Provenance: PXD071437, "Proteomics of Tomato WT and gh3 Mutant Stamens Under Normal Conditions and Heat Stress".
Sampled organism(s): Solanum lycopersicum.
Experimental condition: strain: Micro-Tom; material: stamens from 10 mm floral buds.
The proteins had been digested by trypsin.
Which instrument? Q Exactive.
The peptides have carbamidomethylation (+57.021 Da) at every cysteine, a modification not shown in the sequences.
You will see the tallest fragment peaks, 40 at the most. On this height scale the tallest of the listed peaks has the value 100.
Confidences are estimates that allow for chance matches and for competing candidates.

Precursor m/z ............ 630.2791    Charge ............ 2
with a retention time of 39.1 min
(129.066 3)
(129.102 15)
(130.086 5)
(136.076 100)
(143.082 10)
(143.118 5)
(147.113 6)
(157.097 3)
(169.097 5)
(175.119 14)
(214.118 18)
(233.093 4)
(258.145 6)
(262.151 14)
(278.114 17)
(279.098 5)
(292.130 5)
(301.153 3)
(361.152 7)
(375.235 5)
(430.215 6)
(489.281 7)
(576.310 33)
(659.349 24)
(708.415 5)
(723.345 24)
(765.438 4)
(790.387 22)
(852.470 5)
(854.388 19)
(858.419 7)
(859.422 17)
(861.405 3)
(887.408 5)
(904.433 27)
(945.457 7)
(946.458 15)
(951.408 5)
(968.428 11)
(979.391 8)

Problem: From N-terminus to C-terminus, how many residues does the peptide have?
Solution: 11 residues in total.

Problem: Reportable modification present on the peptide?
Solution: Yes, this peptide has oxidation on M6.

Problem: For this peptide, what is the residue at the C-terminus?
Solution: R, that is, arginine.

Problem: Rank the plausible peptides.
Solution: GAYNMM[+15.9949]SNLSR
P(correct): 98%

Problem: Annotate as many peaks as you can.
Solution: 129.066 = b_2; 136.076 = imm(Y); 175.119 = y_1; 262.151 = y_2; 278.114 = int(YN); 292.130 = b_3; 375.235 = y_3; 489.281 = y_4; 576.310 = y_5; 659.349 = y_6-CH4SO; 723.345 = y_6; 790.387 = y_7-CH4SO; 854.388 = y_7; 904.433 = y_8-CH4SO; 951.408 = y_8-NH3; 968.428 = y_8

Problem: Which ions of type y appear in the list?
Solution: y1, y2, y3, y4, y5, y6, y7 and y8.

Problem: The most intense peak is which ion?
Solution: m/z 136.076 is identified as imm(Y), representing the immonium ion of tyrosine.